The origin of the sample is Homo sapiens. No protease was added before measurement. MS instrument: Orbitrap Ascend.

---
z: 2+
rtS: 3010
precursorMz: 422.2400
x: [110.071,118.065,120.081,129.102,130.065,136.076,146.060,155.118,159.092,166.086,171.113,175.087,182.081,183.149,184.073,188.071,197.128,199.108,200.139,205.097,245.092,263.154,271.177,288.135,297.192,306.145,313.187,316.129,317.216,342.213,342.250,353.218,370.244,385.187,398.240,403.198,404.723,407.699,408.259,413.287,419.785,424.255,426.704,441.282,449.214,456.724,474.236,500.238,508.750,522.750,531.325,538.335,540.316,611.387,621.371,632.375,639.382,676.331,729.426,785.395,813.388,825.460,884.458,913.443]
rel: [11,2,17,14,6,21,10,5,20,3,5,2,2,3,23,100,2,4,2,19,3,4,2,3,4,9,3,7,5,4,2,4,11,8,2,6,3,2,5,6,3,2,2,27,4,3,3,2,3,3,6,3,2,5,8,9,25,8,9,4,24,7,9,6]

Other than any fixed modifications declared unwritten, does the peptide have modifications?
No, nothing to report.

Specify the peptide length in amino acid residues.
Number of residues: 8.

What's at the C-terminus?
Tryptophan (W).

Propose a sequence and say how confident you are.
KAAVAPTW, probability 99%

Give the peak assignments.
441.282 [b5+], 639.382 [b7+], 159.092 [imm(W)], 205.097 [y1+], 370.244 [b4+], 306.145 [y2+], 621.371 [b7-H2O+], 385.187 [y3-H2O+], 403.198 [y3+], 413.287 [a5+], 611.387 [a7+], 353.218 [b4-NH3+], 288.135 [y2-H2O+], 538.335 [b6+], 474.236 [y4+], 313.187 [internal-AAVA], 271.177 [b3+], 342.250 [a4+], 424.255 [b5-NH3+], 200.139 [b2+]

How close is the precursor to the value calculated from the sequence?
Taking 422.2398 as the calculated m/z, the error equals +0.5 ppm.

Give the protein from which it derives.
5'-3' exonuclease PLD4 (PLD4, Q96BZ4), residues 7 to 14.

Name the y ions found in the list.
y1, y2, y3 and y4.

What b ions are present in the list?
b2, b3, b4, b5, b6 and b7.